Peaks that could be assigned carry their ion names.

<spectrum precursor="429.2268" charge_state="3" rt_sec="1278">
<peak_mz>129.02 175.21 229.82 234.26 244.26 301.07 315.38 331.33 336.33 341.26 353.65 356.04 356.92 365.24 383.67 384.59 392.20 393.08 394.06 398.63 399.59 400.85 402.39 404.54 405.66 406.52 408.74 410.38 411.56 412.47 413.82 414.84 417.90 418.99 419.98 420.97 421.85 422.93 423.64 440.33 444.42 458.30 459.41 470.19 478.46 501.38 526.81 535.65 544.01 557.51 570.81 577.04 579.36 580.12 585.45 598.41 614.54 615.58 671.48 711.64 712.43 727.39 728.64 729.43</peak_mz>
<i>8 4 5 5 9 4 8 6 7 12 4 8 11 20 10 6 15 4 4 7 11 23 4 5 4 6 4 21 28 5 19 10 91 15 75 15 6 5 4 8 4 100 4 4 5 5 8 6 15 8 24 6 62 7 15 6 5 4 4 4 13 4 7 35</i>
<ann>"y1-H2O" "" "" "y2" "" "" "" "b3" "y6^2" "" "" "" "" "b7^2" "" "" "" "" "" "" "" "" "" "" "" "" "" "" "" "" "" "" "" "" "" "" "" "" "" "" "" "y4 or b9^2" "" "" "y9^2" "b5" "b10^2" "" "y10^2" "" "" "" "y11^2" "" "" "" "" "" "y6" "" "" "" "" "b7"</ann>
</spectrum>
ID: KAMIGNNVSHSK (firm)
Chemical formula: C53H92N18O17S
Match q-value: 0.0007
Protein match: Large ribosomal subunit protein bL28 (rpmB, Q8A999)

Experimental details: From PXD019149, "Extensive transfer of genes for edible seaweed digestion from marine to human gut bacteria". Sample origin: Bacteroides thetaiotaomicron. Experimental condition: strain: 3731. Proteins were digested with trypsin. Fragmentation by CID; spectra measured on LTQ Orbitrap Classic. MS2 resolution: low (0.5 m/z tolerance).